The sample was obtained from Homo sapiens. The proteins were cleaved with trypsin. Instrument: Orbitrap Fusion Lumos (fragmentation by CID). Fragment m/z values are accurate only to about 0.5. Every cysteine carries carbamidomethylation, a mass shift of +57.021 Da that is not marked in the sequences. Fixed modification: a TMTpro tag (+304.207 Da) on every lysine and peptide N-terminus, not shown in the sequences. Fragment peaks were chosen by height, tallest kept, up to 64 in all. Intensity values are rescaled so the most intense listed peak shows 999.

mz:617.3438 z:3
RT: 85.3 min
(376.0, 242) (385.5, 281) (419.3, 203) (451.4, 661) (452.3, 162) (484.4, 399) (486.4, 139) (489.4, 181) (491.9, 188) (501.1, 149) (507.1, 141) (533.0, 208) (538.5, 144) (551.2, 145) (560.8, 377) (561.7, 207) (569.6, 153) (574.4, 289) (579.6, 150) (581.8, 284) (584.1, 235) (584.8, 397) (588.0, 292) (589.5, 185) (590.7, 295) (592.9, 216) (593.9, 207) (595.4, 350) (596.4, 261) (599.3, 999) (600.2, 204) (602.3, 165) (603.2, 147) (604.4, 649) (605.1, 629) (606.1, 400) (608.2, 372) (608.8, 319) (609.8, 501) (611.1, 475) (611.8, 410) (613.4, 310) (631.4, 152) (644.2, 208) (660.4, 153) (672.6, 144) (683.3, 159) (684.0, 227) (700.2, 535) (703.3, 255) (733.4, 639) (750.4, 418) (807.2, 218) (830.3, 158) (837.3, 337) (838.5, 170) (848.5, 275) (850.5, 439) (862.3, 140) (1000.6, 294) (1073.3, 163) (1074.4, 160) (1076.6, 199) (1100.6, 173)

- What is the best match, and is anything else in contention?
  LADVFYSHEVPLR - near certain, 99%

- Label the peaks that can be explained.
  b_3 at 604.4, b_10²⁺ at 733.4, b_5 at 850.5, y_6 at 750.4, y_4 at 484.4, y_7 at 837.3, y_5 at 613.4, y_8 at 1000.6, y_9²⁺ at 574.4, y_6²⁺ at 376.0, b_9²⁺ at 684.0, y_7²⁺ at 419.3, b_2 at 489.4, b_7 at 1100.6, y_8²⁺ at 501.1

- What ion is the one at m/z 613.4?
  At m/z 613.4 the ion is y_5, which denotes the last 5 residues (EVPLR), charge 1+.

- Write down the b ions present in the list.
  b2, b3, b5, b7, b9 and b10.